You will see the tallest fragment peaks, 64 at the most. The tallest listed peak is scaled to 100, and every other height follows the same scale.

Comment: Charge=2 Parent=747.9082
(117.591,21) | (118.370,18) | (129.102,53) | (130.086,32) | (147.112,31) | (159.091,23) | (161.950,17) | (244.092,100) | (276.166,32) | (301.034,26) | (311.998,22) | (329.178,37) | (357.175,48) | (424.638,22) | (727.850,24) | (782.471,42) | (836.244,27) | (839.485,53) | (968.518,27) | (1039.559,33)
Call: GGEIVAEGPPKEIAK
Match confidence: very likely, 90%
Alternatives: none
Calculated monoisotopic mass: 1493.8090 Da | Matched intensity: 66% | Species: Nitrospira moscoviensis | Observed mass: 1493.802 Da | Order not shown by the fragments: G1-E3, P9-A14
Fragment assignments:
(117.591,21) (unknown) | (118.370,18) (unknown) | (129.102,53) (y1-H2O) | (130.086,32) (y1-NH3) | (147.112,31) (y1) | (159.091,23) (unknown) | (161.950,17) (unknown) | (244.092,100) (b3) | (276.166,32) (unknown) | (301.034,26) (unknown) | (311.998,22) (unknown) | (329.178,37) (a4) | (357.175,48) (b4) | (424.638,22) (unknown) | (727.850,24) (unknown) | (782.471,42) (y7) | (836.244,27) (unknown) | (839.485,53) (y8) | (968.518,27) (y9) | (1039.559,33) (y10)

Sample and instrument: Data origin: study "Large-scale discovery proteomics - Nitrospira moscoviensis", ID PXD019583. Origin (species): Nitrospira moscoviensis. Protease used: trypsin. Instrument: Q Exactive.